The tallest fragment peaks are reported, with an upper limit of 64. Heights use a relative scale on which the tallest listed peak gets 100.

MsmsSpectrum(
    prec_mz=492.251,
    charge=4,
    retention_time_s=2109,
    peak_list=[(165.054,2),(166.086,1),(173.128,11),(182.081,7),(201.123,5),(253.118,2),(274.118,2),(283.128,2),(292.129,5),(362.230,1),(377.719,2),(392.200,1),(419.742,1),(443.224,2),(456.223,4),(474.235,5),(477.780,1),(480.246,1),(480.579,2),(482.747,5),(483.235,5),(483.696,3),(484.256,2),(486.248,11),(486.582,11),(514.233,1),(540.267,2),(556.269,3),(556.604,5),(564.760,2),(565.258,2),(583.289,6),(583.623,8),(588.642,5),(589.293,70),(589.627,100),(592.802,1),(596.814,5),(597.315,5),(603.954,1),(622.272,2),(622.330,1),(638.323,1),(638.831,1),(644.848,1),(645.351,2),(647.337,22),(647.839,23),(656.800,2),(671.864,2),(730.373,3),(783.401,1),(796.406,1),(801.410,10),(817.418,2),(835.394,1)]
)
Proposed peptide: SLVRPGIDTEDSM[+15.9949]RARF, probable
Mods: oxidation on M13; Theoretical neutral mass: 1964.9738 Da; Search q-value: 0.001; Organism: Chlamydomonas reinhardtii; Order not fixed by the main ion series: S1-L2, R4-I7, E10-D11, S12-R16
Peaks accounted for:
| m/z | ion |
|---|---|
| 166.086 | y_1 |
| 173.128 | a_2 |
| 201.123 | b_2 |
| 362.230 | b_7^2 |
| 392.200 | y_6^2 |
| 419.742 | b_8^2 |
| 514.233 | y_8^2 |
| 556.269 | y_14^3 |
| 556.604 | y_14^3 iso1 |
| 564.760 | y_9^2 |
| 565.258 | y_9^2 iso1 |
| 589.293 | y_15^3 |
| 589.627 | y_15^3 iso1 |
| 622.272 | y_10^2 |

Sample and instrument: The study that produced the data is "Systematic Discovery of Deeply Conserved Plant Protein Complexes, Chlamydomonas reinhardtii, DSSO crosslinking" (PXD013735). The sample was prepared from Chlamydomonas reinhardtii. Experimental condition: run type: fraction series; strain: UTEX 90; material: whole-cell native extract; treatment: DSSO crosslinking (0.5 mM, 1 hour); extract: size exclusion chromatography fraction of native extract; fraction: SEC fraction 19. Proteolysis: chymotrypsin. Instrument and fragmentation method: Orbitrap Fusion Lumos, CID.